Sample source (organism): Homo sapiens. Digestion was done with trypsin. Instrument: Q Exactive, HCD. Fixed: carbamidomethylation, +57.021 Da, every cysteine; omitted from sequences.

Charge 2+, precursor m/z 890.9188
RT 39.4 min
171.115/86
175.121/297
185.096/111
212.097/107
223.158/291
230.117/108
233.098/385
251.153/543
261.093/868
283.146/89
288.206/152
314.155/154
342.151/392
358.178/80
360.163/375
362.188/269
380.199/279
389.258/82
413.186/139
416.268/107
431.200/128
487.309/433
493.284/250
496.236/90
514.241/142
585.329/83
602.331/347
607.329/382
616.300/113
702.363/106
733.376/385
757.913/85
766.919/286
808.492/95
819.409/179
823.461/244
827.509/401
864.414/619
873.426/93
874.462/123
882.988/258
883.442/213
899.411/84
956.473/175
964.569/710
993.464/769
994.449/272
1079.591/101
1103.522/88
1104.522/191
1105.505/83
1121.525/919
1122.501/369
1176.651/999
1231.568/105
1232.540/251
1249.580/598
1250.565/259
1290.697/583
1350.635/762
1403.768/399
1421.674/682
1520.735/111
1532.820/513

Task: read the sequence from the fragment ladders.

The precursor appears at m/z 890.9188 with charge 2+; its neutral mass is 1779.823 Da.

y ions: C-terminus first, starting mass water plus a proton (19.018):
y1 175.121: +156.103 = R
y2 288.206: +113.085 = L/I
y3 416.268: +128.062 = Q
y4 487.309: +71.041 = A
y5 602.331: +115.022 = D
y6 733.376: +131.045 = M
y7 864.414: +131.038 = M
y8 993.464: +129.050 = E
y9 1121.525: +128.061 = Q
y10 1249.580: +128.055 = Q
y11 1350.635: +101.055 = T
y12 1421.674: +71.039 = A
y13 1520.735: +99.061 = V
MH+ exceeds the last y ion by 260.10, corresponding to perhaps E + M (order unknown)

b series (read from the N-terminus; start 1.007, a proton):
b2 261.093: +260.086 = perhaps E + M (order unknown)
b3 360.163: +99.070 = V
b4 431.200: +71.037 = A

What the steps support is <260.086>VATQQEMMDAQLR; they leave the rest open. L is written for L/I.

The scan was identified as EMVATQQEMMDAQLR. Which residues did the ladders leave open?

- EM: calculated 260.083, observed 260.086
Peptide mass: 1779.795 Da (calculated).

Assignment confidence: 0.99
Interpreted peaks: internal VA 171.115 | y1 175.121 | internal TQ 230.117 | a2 233.098 | b2 261.093 | y2 288.206 | b3-H2O 342.151 | internal TQQ 358.178 | b3 360.163 | b4-H2O 413.186 | y3 416.268 | b4 431.200 | y4 487.309 | b5-H2O 514.241 | y5 602.331 | y6 733.376 | y7 864.414 | b8-H2O 899.411 | y8 993.464 | y9 1121.525 | y10-H2O 1231.568 | y10 1249.580 | y11 1350.635 | y12 1421.674 | y13 1520.735